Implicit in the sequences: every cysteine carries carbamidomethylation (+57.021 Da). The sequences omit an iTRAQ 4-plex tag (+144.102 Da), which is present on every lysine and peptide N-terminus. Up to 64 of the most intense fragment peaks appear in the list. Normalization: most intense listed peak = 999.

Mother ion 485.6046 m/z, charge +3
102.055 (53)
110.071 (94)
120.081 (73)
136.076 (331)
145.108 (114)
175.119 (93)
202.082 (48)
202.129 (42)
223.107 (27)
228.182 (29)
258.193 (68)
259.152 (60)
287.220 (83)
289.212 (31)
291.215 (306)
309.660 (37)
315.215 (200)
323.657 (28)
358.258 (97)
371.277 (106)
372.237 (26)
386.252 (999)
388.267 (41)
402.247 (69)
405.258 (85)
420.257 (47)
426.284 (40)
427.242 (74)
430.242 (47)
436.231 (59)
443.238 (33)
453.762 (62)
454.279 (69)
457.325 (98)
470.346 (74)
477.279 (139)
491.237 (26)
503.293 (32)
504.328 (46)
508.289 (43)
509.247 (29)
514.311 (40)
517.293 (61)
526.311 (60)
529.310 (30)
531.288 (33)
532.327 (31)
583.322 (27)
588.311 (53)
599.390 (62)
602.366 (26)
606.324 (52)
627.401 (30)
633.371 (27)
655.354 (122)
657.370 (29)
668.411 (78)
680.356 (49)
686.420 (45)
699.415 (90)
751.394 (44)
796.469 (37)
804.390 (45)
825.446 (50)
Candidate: VLCYAAEVNK 90%
PTMs: only the fixed ones
Chemical formula: C59[13C]6H107N15[15N]2O18S
Share of listed intensity explained: 22%
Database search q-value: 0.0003
From protein: Solute carrier family 22 member 14 (Slc22a14, Q497L9)
Location: 335-344
Taxon: Mus musculus
Precursor neutral mass: 1453.792 Da
Fragment annotation: Y immonium (136.08), y1+ (291.22), tag ion (145.11), y2+ (405.26), b3+ (517.29), E immonium (102.06), b4+ (680.36), y3+ (504.33), b5+ (751.39), y4+ (633.37)
Probable second peptide in the scan: LIVESYEGEK, charge 3, m/z 485.60; its peaks: b2+ (371.28), y2+ (420.26), b3+ (470.35), y3+ (477.28), b4+ (599.39), y4+ (606.32), b5+ (686.42)

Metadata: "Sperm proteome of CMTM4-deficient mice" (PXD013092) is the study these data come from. The sample originates from Mus musculus. Sample details: material: sperm; itraq mix: Cmtm4 knockout and wild type. The proteins were cleaved with trypsin. Mass spectrometer: Q Exactive.